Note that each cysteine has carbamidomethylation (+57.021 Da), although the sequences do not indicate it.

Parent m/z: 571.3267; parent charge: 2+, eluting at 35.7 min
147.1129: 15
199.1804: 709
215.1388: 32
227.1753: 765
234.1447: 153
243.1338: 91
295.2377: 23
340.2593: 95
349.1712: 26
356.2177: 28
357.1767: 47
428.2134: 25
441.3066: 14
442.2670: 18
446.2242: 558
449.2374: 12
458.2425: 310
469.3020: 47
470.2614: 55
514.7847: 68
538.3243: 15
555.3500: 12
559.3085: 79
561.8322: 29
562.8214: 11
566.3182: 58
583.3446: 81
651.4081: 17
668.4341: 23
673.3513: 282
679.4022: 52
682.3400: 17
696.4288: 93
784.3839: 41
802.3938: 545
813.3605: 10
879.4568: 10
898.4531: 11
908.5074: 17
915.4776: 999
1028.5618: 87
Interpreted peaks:
- y1+, 147.1129
- y2+, 234.1447
- y3+, 349.1712
- y4+, 446.2242
- y5+, 559.3085
- y6+, 673.3513
- y7+, 802.3938
- y8+, 915.4776
- y8++, 458.2425
- y9+, 1028.5618
- y9++, 514.7847
- b2+, 227.1753
- b3+, 340.2593
- b4+, 469.3020
- b5+, 583.3446
- b6+, 696.4288
- b8+, 908.5074
- y4-H2O+, 428.2134
- y7-H2O+, 784.3839
- y8-NH3+, 898.4531
- y8-H2O++, 449.2374
- b5-NH3+, 566.3182
- b6-NH3+, 679.4022
- a2+, 199.1804
- a4+, 441.3066
- a5+, 555.3500
- a6+, 668.4341
- internal-IE-CO, 215.1388
- internal-IE, 243.1338
- internal-LIE, 356.2177
- internal-IEN, 357.1767
- internal-LIEN, 470.2614
Best hit: LLIENIPDSK (near certain, 99%)
Mods: none | Molecular formula: C51H88N12O17 | Calculated monoisotopic mass: 1140.6390 Da | Mass error: -0.2 ppm | Matched intensity: 97% | Neutral mass: 1140.639 Da

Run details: The sample: run type: standard. Ions fragmented via HCD. These are synthetic peptides, not a digest.